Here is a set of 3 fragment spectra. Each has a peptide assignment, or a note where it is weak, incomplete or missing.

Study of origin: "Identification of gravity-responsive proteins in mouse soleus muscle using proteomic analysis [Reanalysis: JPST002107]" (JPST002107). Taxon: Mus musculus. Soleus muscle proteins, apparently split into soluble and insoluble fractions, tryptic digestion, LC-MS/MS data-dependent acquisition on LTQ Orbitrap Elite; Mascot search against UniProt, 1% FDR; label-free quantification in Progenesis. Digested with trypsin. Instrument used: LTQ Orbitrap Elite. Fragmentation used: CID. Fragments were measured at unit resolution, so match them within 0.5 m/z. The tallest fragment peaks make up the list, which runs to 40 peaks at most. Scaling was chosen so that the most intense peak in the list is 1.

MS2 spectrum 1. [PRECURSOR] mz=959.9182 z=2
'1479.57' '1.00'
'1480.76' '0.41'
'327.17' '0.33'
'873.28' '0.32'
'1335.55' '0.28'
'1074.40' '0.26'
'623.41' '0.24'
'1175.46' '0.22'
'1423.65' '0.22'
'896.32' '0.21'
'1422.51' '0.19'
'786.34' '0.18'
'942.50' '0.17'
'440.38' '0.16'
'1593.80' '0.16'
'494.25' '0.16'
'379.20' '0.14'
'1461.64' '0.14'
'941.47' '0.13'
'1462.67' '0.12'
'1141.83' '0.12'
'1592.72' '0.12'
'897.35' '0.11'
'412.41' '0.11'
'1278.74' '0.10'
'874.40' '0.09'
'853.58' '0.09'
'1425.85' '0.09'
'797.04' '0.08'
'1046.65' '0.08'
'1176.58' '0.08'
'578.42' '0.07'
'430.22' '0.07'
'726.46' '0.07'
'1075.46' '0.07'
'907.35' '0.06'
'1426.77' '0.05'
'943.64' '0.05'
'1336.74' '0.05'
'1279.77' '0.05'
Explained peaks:
* 327.17 = b3
* 379.20 = y3
* 412.41 = a4
* 440.38 = b4
* 494.25 = y4
* 623.41 = y5
* 726.46 = b7-18
* 786.34 = y6
* 797.04 = y14^2+
* 853.58 = y15^2+
* 873.28 = y7
* 874.40 = y7 13C
* 941.47 = b9-18
* 942.50 = b9-17
* 943.64 = b9-17 13C
* 1046.65 = b10
* 1074.40 = y9
* 1075.46 = y9 13C
* 1175.46 = y10
* 1176.58 = y10 13C
* 1278.74 = b12-18
* 1279.77 = b12-18 13C
* 1335.55 = y11
* 1336.74 = y11 13C
* 1422.51 = y12
* 1423.65 = y12 13C
* 1461.64 = y13-18
* 1462.67 = y13-18 13C
* 1479.57 = y13
* 1480.76 = y13 13C
* 1592.72 = y14
Plausible peptides:
#1 (+57.02)-VGLIGSC(+57.02)TNSSYEDM(+15.99)GR (65%)

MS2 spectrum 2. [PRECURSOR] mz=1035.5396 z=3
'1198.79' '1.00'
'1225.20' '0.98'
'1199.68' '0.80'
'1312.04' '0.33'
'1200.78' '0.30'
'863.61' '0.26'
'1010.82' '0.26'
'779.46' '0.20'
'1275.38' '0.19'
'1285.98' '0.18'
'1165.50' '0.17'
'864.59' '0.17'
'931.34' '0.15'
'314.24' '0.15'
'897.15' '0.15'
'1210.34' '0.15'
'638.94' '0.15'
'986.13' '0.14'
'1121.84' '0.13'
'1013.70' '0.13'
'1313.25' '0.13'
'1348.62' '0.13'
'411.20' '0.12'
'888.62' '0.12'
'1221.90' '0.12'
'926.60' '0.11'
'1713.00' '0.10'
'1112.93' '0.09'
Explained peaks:
* 314.24 = b3
* 863.61 = y8
* 864.59 = y8 13C
* 897.15 = b16^2+
* 1010.82 = y9
* 1198.79 = y11
* 1199.68 = y11 13C
* 1275.38 = y23^2+
* 1312.04 = y12
Plausible peptides:
#1 LEALKTPGTWSHITEQIGMFSFTGLNPK picked at isotope +1 (45%)
#2 LEALKTPGTWSHITEQ(+0.98)IGMFSFTGLNPK (10%)
Deamidation and a 13C precursor both add about 1 Da.

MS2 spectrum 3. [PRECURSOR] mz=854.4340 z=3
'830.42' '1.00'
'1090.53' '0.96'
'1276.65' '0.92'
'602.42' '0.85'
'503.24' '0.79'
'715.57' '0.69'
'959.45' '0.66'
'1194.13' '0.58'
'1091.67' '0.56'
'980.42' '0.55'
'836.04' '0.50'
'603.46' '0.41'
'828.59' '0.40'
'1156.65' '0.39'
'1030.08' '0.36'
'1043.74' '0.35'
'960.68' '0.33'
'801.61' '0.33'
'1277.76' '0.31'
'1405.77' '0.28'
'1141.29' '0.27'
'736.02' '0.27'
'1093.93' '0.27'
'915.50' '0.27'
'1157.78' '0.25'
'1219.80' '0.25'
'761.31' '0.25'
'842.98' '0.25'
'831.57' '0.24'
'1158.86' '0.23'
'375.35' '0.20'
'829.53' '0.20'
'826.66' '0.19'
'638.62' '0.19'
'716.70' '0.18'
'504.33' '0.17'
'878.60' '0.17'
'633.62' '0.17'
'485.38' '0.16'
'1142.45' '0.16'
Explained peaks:
* 375.35 = y3
* 503.24 = y4
* 504.33 = y4 13C
* 602.42 = y5
* 603.46 = y5 13C
* 638.62 = y11^2+
* 715.57 = y6 or b6
* 828.59 = b7
* 829.53 = b7 13C
* 830.42 = y7
* 831.57 = y7 13C
* 959.45 = y8
* 980.42 = b17^2+
* 1030.08 = b18^2+
* 1043.74 = b9
* 1090.53 = y9
* 1091.67 = y9 13C
* 1093.93 = b19^2+
* 1156.65 = b10
* 1157.78 = b10 13C
* 1194.13 = b21^2+
* 1219.80 = y10
* 1276.65 = y11
* 1277.76 = y11 13C
* 1405.77 = y12
Plausible peptides:
#1 KKLETDISQIQ(+0.98)GEMEDIVQEAR (70%)
#2 KKLETDISQ(+0.98)IQGEMEDIVQEAR (15%)
Too few site-determining ions to place the modification firmly.